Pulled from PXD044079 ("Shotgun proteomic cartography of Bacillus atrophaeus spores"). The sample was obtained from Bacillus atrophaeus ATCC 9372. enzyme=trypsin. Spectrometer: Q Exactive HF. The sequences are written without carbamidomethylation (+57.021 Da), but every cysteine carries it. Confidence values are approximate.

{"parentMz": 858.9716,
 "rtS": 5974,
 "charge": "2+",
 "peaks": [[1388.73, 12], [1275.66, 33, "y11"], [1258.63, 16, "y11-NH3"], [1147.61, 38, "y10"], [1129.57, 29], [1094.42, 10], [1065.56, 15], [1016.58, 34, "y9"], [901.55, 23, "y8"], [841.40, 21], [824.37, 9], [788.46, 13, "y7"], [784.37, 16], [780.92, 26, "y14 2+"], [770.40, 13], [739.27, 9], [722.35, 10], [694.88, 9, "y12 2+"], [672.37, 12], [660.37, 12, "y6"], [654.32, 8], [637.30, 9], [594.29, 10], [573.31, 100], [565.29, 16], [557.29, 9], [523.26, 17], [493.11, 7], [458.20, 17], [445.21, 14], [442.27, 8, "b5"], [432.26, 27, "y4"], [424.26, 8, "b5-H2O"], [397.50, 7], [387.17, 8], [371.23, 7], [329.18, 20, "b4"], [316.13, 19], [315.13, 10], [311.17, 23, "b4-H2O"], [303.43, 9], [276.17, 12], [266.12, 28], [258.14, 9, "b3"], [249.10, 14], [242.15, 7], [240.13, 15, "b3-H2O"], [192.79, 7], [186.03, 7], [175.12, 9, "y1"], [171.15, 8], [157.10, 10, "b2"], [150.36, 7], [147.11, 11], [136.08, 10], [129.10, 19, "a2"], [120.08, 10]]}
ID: GVTALQMDIKIDGLSR
Confidence: confident
Molecular formula: C73H129N21O24S
Calculated monoisotopic mass: 1715.9240 Da
Intensity explained: 39%
Bond coverage: 11 of 15
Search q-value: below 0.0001
Source protein: Polyribonucleotide nucleotidyltransferase (pnp, A0ABM5LWP3)
Location: 502-517
Neutral mass: 1715.929 Da
Order not fixed by the main ion series: G1-V2, I11-D12, G13-S15